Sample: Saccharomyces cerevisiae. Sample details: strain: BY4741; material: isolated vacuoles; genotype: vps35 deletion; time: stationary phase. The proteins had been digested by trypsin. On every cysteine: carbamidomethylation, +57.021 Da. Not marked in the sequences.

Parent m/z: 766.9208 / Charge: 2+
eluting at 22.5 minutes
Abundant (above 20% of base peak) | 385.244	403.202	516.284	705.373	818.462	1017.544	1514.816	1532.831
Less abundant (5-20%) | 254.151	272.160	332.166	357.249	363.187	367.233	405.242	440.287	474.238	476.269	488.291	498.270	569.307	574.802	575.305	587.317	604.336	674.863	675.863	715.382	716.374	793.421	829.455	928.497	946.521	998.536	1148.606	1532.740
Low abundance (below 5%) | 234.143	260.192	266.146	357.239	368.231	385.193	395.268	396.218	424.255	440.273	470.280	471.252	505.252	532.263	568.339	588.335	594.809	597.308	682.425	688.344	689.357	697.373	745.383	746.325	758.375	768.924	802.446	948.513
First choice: LASLMAQLTQLESK
Probability: 0.99
Not ruled out: -
PTMs: none
Calculated monoisotopic mass: 1531.8280 Da
Precursor error: -0.6 ppm
Bonds covered: 11 of 13
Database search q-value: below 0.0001
Source protein: Spindle pole body component 110 (SPC110, P32380)
Position in protein: 383-396
Taxon: Saccharomyces cerevisiae
Stretches of unproven order: L1-A2, S13-K14
Annotation:
* 234.143 = y2
* 254.151 = b3-H2O
* 272.160 = b3
* 332.166 = int. SLM
* 357.249 = a4
* 363.187 = y3
* 367.233 = b4-H2O
* 368.231 = b4-H2O iso1
* 385.244 = b4
* 403.202 = int. ASLM
* 471.252 = int. QLTQ
* 476.269 = y4
* 488.291 = a5
* 498.270 = b5-H2O
* 516.284 = b5
* 569.307 = b6-H2O
* 574.802 = y10^2
* 587.317 = b6
* 604.336 = y5
* 674.863 = y12^2
* 688.344 = y6-NH3
* 697.373 = b7-H2O
* 705.373 = y6
* 715.382 = b7
* 716.374 = b7 iso1
* 818.462 = y7
* 928.497 = y8-H2O
* 946.521 = y8
* 1017.544 = y9
* 1148.606 = y10
* 1532.831 = precursor